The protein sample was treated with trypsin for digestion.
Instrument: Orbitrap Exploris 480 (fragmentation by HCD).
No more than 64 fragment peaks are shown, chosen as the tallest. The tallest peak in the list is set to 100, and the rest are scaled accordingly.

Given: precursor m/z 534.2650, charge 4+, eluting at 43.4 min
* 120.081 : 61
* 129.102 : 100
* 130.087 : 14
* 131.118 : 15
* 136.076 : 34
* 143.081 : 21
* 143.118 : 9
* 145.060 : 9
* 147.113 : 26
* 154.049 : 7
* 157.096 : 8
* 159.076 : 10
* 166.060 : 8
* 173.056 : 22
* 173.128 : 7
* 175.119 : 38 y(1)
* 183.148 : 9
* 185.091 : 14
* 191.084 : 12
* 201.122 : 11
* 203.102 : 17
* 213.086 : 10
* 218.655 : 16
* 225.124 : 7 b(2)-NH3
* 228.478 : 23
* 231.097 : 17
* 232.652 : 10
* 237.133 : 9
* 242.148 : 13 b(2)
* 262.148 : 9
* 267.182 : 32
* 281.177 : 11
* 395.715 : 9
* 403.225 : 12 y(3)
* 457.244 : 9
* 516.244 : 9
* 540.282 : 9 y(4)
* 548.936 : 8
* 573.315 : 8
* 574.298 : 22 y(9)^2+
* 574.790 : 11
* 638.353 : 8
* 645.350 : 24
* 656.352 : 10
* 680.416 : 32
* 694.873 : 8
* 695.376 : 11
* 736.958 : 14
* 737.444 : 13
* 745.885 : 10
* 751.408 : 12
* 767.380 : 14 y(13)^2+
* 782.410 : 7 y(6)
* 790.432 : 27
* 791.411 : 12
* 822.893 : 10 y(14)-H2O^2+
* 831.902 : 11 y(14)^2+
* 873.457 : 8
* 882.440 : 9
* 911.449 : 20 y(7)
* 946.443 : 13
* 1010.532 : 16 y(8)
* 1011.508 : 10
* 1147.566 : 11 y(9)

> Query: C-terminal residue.
R (arginine).

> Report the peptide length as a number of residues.
The peptide is 18 residues long.

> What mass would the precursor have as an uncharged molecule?
2133.031 Da; that is (m/z − 1.00728) times 4.

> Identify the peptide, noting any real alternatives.
IQTEEGTEVHVEELHVER
Assignment confidence: firm

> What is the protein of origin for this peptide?
Zinc finger protein 131 (ZNF131, P52739), residues 530 to 547.

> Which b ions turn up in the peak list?
b2.

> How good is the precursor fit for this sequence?
Referenced to the computed m/z of 534.2657, the error is -1.4 ppm.

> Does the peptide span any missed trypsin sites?
No.